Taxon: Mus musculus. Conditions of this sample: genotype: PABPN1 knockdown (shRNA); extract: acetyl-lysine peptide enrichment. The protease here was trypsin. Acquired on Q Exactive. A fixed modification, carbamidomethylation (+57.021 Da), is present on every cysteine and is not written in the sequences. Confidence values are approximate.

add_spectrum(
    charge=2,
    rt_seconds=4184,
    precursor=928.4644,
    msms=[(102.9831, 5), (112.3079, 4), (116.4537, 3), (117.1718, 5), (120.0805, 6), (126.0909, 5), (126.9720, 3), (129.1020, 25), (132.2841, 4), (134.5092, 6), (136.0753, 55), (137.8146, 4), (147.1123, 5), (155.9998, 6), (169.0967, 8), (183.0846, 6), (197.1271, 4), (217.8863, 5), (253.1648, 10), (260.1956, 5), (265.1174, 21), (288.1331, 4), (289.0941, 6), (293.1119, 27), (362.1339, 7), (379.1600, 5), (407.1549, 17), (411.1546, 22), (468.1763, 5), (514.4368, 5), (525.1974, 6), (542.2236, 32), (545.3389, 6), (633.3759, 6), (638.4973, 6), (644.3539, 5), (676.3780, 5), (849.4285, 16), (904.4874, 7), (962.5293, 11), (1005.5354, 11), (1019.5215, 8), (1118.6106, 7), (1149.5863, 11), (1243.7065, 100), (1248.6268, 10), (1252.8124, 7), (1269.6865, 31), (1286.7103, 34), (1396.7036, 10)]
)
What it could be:
1) YEGGYPALTEVMNK(carb)LK (90%)
PTMs: carbamylation on K14
Molecular formula: C83H130N20O26S
Calculated monoisotopic mass: 1854.9186 Da
Error: -2.3 ppm
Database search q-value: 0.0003
Protein's organism: Mus musculus
Neutral mass: 1854.914 Da
Peak assignments:
* 147.1123 = y1
* 260.1956 = y2
* 545.3389 = y4
* 676.3780 = y5
* 904.4874 = y7
* 1005.5354 = y8
* 1118.6106 = y9
* 1286.7103 = y11
* 293.1119 = b2
* 407.1549 = b4
* 129.1020 = y1-18
* 1269.6865 = y11-17
* 265.1174 = a2
* 379.1600 = a4
* 136.0753 = Y immonium